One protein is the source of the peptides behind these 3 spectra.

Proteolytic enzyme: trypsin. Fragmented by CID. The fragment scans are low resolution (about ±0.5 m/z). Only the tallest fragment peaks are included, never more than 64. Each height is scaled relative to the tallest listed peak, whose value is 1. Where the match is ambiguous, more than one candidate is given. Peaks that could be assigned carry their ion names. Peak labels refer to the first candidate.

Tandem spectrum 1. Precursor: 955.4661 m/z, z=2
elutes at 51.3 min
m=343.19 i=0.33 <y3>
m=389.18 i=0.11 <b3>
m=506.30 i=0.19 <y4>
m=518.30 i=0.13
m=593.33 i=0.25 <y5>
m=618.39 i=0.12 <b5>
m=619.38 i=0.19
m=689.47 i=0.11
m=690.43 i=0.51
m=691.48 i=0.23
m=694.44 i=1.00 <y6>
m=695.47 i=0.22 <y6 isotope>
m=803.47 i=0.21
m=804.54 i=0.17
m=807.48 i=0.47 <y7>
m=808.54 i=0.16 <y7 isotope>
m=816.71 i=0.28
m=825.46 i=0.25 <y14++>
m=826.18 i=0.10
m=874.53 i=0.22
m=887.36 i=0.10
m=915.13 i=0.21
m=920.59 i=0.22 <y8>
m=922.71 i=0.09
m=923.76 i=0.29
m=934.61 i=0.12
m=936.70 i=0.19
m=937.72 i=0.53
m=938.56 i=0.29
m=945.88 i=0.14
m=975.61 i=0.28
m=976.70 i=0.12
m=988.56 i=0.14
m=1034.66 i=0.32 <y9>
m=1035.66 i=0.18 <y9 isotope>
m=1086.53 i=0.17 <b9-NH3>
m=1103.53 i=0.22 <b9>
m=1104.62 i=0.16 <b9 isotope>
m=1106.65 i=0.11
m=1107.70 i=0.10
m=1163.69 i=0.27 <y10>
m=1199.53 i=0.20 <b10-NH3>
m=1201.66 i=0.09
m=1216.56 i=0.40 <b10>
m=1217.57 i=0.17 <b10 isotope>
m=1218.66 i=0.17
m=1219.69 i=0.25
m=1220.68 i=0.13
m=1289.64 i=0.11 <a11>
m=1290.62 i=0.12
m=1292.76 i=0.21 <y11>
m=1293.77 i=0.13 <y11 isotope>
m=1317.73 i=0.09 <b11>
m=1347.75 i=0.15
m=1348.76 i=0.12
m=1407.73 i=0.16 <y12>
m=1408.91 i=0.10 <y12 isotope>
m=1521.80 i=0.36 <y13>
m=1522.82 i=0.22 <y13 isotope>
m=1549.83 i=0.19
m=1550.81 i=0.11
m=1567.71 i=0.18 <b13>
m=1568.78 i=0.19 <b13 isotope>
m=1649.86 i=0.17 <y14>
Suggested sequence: M(+15.99)IQNDEENLITSYPVK (prob. 0.99)

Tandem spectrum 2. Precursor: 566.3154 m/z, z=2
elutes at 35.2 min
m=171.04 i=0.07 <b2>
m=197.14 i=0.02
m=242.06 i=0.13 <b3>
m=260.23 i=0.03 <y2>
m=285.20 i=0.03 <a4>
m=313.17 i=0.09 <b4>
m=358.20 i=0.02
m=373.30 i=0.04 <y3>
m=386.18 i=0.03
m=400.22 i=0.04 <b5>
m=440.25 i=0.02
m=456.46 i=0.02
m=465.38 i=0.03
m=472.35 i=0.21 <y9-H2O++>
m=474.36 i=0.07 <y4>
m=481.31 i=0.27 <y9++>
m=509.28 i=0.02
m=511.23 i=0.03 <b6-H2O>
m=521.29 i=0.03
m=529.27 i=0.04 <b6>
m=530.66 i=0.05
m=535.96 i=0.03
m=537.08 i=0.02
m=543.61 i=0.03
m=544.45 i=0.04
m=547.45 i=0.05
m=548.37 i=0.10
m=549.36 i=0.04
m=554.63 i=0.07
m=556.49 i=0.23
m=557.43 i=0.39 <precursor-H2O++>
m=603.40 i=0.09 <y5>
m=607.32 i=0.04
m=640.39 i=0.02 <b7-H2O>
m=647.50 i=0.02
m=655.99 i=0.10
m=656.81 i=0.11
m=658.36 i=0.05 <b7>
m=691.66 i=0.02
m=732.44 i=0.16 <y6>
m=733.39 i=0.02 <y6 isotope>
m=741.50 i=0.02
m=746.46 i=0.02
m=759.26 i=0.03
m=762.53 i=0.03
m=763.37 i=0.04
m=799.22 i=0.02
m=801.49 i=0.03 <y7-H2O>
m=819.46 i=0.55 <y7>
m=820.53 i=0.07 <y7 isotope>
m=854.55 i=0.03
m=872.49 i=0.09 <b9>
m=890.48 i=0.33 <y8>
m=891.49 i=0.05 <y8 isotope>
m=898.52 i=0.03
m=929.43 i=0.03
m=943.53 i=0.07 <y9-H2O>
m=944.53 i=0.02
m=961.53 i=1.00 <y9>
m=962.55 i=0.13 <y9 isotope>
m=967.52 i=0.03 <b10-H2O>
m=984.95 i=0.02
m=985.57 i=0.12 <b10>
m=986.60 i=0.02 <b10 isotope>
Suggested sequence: AVAASEETLLK (prob. 0.99)

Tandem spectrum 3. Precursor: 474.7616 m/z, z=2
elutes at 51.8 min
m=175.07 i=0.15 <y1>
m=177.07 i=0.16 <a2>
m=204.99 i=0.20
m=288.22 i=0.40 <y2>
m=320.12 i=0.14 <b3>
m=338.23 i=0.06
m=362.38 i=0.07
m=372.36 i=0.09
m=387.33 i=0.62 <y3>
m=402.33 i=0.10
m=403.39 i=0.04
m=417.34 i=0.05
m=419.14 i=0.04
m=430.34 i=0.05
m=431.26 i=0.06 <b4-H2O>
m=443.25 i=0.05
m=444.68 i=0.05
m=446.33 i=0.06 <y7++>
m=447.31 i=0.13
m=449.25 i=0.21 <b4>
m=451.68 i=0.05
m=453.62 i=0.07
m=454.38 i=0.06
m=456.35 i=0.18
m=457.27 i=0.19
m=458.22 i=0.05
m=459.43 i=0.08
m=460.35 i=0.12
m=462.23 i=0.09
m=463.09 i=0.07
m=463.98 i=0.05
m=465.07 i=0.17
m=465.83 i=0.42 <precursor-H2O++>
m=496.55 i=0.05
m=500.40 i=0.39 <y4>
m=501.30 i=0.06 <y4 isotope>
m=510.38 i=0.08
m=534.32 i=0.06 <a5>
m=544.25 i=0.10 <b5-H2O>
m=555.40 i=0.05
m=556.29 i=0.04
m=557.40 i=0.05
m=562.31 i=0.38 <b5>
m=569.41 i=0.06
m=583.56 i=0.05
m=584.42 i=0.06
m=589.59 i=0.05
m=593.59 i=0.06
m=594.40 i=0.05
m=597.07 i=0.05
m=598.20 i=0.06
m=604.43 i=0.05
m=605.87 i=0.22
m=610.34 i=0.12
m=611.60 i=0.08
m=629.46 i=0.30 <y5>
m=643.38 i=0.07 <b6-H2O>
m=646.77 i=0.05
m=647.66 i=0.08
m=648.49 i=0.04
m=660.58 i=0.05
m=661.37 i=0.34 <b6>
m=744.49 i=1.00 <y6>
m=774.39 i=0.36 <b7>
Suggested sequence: GFDEIVIR (prob. 0.99)

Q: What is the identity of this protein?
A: GH3 auxin-responsive promoter (SAMN02745229_00128, A0A1M5PXN7, Butyrivibrio fibrisolvens).

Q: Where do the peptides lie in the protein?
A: AVAASEETLLK (34-44), MIQNDEENLITSYPVK (88-103), GFDEIVIR (291-298).

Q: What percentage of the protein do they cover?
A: A total of 35 of 568 residues (6%).